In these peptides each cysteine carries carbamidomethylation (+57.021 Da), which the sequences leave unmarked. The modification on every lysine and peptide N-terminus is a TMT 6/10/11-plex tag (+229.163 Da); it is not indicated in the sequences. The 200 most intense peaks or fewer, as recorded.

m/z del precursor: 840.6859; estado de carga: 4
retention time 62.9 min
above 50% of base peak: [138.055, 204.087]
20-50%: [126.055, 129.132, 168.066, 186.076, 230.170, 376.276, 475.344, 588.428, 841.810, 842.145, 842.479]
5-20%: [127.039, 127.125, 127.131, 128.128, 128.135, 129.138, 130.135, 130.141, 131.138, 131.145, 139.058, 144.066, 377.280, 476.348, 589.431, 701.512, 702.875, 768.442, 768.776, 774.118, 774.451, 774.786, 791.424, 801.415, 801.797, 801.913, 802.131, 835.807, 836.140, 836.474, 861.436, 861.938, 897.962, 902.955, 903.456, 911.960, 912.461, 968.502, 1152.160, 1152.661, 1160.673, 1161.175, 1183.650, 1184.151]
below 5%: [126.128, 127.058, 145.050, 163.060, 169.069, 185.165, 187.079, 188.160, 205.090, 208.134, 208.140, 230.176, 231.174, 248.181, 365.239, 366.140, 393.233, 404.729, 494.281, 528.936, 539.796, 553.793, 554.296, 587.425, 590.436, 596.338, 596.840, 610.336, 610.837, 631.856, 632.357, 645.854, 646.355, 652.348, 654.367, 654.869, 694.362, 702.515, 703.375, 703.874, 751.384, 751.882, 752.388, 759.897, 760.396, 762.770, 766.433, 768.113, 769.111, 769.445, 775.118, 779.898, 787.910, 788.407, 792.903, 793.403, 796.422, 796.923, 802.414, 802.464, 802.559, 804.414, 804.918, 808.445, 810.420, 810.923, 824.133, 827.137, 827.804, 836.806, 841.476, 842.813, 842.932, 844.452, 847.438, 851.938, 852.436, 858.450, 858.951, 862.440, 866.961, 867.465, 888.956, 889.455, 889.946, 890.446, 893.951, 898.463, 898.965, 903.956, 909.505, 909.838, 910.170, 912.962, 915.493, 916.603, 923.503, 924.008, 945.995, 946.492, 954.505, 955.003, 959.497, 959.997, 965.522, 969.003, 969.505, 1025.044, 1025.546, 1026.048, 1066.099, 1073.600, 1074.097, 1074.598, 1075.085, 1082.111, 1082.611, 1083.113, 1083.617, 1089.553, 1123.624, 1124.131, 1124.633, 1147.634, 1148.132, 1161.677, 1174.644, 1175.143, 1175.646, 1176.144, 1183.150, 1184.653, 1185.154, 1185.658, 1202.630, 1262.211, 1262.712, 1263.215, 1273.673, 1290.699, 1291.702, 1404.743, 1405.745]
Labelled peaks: tag reporter 126.128; tag reporter 127.125; tag reporter 127.131; tag reporter 128.128; tag reporter 128.135; tag reporter 129.132; tag reporter 129.138; tag reporter 130.135; tag reporter 130.141; tag reporter 131.138; tag reporter 131.145; oxonium HexNAc fragment 138.055; oxonium HexNAc fragment isotope 139.058; oxonium HexNAc fragment 144.066; oxonium HexNAc-2H2O 168.066; oxonium HexNAc-2H2O isotope 169.069; oxonium HexNAc-H2O 186.076; oxonium HexNAc-H2O isotope 187.079; oxonium HexNAc 204.087; oxonium HexNAc isotope 205.090; intact tag 230.170; intact tag isotope 231.174; a1 365.239; oxonium HexHexNAc 366.140; y1 376.276; y1 isotope 377.280; b1 393.233; b5^2+ 404.729; y2 475.344; y2 isotope 476.348; b2 494.281; b8^2+ 553.793; b8^2+ isotope 554.296; y3 588.428; y3 isotope 589.431; y3 2nd isotope 590.436; b9^2+ 610.336; b9^2+ isotope 610.837; b10^2+ 645.854; b10^2+ isotope 646.355; b4 652.348; b11-NH3^2+ 694.362; y4 701.512; y4 isotope 702.515; b11^2+ 702.875; b11^2+ isotope 703.375; b11^2+ 2nd isotope 703.874; b12-NH3^2+ 751.384; b12-NH3^2+ isotope 751.882; b12-NH3^2+ 2nd isotope 752.388; b12^2+ 759.897; b12^2+ isotope 760.396; Y0^3+ 774.118; Y0^3+ isotope 774.451; Y0^3+ 2nd isotope 774.786; Y0^3+ 3rd isotope 775.118; b5-NH3 791.424; b13-H2O^2+ 801.415; b13-NH3^2+ 801.913; b13-NH3^2+ isotope 802.414; y5 802.559; b5 808.445; b13^2+ 810.420; b13^2+ isotope 810.923; b14-NH3^2+ 858.450; b14-NH3^2+ isotope 858.951; b14^2+ 866.961; b14^2+ isotope 867.465; Y2^3+ 909.505; Y2^3+ isotope 909.838; Y2^3+ 2nd isotope 910.170; y6 916.603; b15^2+ 923.503; b15^2+ isotope 924.008; b8-NH3 1089.553; Y0^2+ 1160.673; Y0^2+ isotope 1161.175; Y0^2+ 2nd isotope 1161.677; b9-NH3 1202.630; Y1^2+ 1262.211; a10 1262.712; b10-NH3 1273.673; b10 1290.699; b10 isotope 1291.702; b11 1404.743; b11 isotope 1405.745
What it could be:
- YTGTRPSNLANNTILVK carrying about 1038 Da of N-glycan of unsettled composition, taking the precursor as the M+1 isotope peak - 0.90
Neutral mass: 3358.714 Da

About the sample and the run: Sample from Homo sapiens. Sample conditions: run type: fraction series; material: cells; fraction: 6. The digest was prepared with trypsin. Run on Q Exactive HF, fragmented with HCD.